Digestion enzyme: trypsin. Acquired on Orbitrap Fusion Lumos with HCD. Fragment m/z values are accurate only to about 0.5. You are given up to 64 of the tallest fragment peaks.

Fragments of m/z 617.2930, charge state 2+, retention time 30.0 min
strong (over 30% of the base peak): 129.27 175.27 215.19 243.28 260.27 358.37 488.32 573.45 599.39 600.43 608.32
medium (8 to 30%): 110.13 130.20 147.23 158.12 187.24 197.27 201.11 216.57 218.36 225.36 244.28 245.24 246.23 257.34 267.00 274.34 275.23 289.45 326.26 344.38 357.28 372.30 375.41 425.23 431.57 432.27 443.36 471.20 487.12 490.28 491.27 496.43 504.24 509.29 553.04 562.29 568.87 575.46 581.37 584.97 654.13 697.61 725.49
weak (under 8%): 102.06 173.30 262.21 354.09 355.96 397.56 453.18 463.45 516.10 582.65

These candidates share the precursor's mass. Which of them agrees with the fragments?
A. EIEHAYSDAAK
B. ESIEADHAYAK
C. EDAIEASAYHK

A
Per candidate, the matched b and y ions number 13 for A, 5 for B and 3 for C.

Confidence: 0.99
Marked peaks:
608.32: parent-H2O++
215.19: a2
129.27: y1-H2O
243.28: b2
147.23: y1
725.49: y7
491.27: y5 or b4-H2O
553.04: y10++
372.30: b3
110.13: immonium H
344.38: a3
509.29: b4
562.29: b5-H2O
218.36: y2
496.43: y9++
102.06: a1